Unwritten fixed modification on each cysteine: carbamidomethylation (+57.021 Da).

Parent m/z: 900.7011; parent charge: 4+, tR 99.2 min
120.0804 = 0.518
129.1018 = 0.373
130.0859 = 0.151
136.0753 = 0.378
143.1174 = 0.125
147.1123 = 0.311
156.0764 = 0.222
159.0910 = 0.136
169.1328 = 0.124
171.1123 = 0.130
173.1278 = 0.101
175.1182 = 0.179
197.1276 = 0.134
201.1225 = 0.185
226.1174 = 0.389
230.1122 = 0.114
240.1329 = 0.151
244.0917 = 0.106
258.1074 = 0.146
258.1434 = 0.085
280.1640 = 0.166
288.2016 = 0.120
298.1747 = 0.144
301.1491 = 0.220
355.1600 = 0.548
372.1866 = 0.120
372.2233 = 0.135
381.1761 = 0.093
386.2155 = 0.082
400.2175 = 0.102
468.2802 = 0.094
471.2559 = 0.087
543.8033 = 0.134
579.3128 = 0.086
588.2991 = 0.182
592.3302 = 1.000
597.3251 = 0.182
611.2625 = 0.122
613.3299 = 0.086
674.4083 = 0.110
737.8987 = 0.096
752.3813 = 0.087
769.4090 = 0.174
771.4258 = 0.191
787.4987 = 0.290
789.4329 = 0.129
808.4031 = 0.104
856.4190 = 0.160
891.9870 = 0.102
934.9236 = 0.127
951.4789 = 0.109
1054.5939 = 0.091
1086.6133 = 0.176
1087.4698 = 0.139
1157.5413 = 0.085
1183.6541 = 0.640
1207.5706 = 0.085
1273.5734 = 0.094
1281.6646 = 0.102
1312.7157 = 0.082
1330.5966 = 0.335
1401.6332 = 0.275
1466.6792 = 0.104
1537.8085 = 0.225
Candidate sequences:
* VSAVNAAGEGPPGETEPVTVAEPQEPPTVELDVSVK (90%)
Formula: C156H251N39O58
Precursor mass error: -3.8 ppm
Bond coverage: 11 of 35
From protein: Titin (Ttn, A2ASS6)
Taxon: Mus musculus
Neutral mass: 3598.775 Da
Peak annotations:
y1: 147.1123
y7: 789.4329
y10: 1086.6133
y10 2+: 543.8033
y11: 1183.6541
y11 2+: 592.3302
y12: 1312.7157
y14: 1537.8085
y14 2+: 769.4090
b3: 258.1434
b5: 471.2559
b7: 613.3299
b10: 856.4190
b16: 1466.6792
y1-H2O: 129.1018
y1-NH3: 130.0859
y7-H2O: 771.4258
y7-H2O 2+: 386.2155
b3-H2O: 240.1329
int. GEG: 244.0917
int. AGE: 258.1074
int. PVT-H2O: 280.1640
int. PVT: 298.1747
int. EPQ: 355.1600
int. SAVN: 372.1866
int. EGPP: 381.1761
int. PVTVA: 468.2802
int. PVTVAE: 597.3251
int. PPGETE: 611.2625

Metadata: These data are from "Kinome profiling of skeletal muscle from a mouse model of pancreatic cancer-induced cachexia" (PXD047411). The biological material was derived from Mus musculus. Sample conditions: strain: C57BL/6J; material: quadriceps muscle; extract: multiplexed kinase inhibitor bead enrichment. enzyme=trypsin. Mass spectrometer Q Exactive HF, fragmentation HCD.